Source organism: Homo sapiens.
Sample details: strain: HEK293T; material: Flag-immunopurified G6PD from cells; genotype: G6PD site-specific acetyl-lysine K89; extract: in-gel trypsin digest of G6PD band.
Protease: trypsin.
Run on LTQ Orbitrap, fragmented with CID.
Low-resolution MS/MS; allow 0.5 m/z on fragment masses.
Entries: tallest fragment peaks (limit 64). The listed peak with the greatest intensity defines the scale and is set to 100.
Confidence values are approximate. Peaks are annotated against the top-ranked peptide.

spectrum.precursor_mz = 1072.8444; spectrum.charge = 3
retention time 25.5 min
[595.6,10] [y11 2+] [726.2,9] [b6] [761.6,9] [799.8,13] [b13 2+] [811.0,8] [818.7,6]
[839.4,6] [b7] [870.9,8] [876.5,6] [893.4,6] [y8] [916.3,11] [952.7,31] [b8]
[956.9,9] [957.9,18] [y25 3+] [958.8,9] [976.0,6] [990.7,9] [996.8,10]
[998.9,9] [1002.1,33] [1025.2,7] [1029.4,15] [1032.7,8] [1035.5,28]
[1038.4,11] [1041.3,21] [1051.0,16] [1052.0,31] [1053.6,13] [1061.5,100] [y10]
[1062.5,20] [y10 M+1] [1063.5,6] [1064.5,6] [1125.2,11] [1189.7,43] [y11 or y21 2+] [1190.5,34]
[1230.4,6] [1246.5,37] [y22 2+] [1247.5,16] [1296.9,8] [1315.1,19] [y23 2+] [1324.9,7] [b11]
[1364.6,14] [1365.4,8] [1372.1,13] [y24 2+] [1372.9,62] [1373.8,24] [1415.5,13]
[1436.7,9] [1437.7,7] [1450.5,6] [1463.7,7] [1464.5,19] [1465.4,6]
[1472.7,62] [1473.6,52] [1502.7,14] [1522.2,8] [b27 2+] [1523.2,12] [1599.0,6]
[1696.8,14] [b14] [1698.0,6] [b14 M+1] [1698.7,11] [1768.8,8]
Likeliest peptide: DVMQN[Deamidated]HLLQMLC[Carbamidomethyl]LVAMEKPASTNSDDVR (prob. 0.60); DVMQ[Deamidated]NHLLQMLC[Carbamidomethyl]LVAMEKPASTNSDDVR (prob. 0.15); DVMQNHLLQMLC[Carbamidomethyl]LVAMEKPASTN[Deamidated]SDDVR (prob. 0.05); anything else (prob. 0.20)